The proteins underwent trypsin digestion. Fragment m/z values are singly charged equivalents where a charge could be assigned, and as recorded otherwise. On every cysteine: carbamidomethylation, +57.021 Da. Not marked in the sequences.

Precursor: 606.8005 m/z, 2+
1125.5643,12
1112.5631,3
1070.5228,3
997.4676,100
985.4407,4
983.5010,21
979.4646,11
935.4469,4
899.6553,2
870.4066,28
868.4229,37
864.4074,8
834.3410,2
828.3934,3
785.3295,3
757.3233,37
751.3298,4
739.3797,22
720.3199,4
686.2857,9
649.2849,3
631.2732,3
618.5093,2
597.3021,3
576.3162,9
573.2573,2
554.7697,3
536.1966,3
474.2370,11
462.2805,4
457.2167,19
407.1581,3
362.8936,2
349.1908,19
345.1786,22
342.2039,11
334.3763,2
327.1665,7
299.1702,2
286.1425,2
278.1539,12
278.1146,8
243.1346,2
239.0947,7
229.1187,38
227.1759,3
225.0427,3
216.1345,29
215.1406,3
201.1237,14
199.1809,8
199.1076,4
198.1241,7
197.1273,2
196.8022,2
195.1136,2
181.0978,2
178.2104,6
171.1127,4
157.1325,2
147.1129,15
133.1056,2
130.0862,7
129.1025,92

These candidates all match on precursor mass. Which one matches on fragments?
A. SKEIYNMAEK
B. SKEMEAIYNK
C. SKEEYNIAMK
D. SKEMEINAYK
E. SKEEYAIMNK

Option: C; peptide: SKEEYNIAMK. b and y ion matches: 6 for A, 6 for B, 14 for C, 6 for D and 8 for E.

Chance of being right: 0.99
Annotated peaks: {"y(1)": 147.1129, "y(2)": 278.1539, "y(3)": 349.1908, "y(4)": 462.2805, "y(5)": 576.3162, "y(6)": 739.3797, "y(7)": 868.4229, "y(8)": 997.4676, "y(9)": 1125.5643, "b(2)": 216.1345, "b(3)": 345.1786, "b(6)": 751.3298, "b(7)": 864.4074, "b(8)": 935.4469, "y(1)-H2O": 129.1025, "y(1)-NH3": 130.0862, "y(8)-H2O": 979.4646, "y(9)-NH3^2+": 554.7697, "b(2)-H2O": 198.1241, "b(2)-NH3": 199.1076, "b(3)-H2O": 327.1665, "internal-YN": 278.1146, "internal-NIA": 299.1702, "internal-EYN": 407.1581, "internal-EEYN": 536.1966}